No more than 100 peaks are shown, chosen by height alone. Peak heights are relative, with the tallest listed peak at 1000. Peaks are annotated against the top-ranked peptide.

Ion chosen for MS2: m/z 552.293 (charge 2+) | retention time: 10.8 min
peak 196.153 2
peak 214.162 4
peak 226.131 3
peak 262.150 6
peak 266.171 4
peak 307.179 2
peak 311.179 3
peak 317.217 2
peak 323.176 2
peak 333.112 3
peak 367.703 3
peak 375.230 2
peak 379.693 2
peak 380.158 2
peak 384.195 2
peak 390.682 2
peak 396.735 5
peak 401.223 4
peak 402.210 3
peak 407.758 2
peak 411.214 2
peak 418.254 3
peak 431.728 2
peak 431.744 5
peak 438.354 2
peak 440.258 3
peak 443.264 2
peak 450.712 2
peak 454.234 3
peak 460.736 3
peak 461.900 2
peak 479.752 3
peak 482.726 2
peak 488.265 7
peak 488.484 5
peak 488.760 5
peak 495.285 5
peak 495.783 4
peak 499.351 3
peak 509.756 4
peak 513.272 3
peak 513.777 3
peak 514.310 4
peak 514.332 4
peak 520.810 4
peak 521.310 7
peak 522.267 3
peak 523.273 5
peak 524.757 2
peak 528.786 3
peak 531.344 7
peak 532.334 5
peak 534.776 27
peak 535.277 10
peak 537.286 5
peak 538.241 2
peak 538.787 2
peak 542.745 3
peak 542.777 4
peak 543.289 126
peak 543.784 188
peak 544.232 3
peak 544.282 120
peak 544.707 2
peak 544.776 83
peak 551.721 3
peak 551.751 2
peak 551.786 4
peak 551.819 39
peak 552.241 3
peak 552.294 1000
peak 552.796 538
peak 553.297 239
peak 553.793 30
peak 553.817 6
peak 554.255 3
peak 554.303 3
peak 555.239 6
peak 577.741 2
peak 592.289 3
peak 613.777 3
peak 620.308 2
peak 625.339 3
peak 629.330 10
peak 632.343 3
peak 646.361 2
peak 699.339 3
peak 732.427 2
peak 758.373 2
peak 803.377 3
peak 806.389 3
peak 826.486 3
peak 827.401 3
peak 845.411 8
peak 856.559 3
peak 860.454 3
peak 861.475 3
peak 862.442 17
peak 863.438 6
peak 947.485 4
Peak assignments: 552.294 precursor^2, 552.796 precursor^2 M+1, 553.297 precursor^2 M+2, 543.784 precursor-NH3^2, 543.289 precursor-H2O^2, 544.282 precursor-NH3^2 M+1, 862.442 y7, 629.330 y5-NH3, 845.411 y7-NH3, 531.344 y4, 488.265 y8^2, 555.239 b5-H2O, 863.438 y7 M+1, 262.150 y2, 514.310 y4-NH3, 266.171 y4^2, 401.223 y3-NH3, 479.752 y8-NH3^2, 418.254 y3, 431.728 y7^2, 646.361 y5, 758.373 y6-NH3, 379.693 y6-NH3^2
Peptide candidates:
1. QISEDLRSR (confident, 98%)
Calculated mass: 1102.5731 Da
Taxon: Bos taurus
Order not shown by the fragments: S3-E4, S8-R9

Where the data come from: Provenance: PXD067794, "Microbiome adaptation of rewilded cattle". The sample derives from Bos taurus. Sample details: material: feces; setting: rewilded free-ranging herd, forest and coastal foraging; extract: microbial cell protein, in-gel tryptic digest. Digestion protease: trypsin. MS instrument: timsTOF Pro.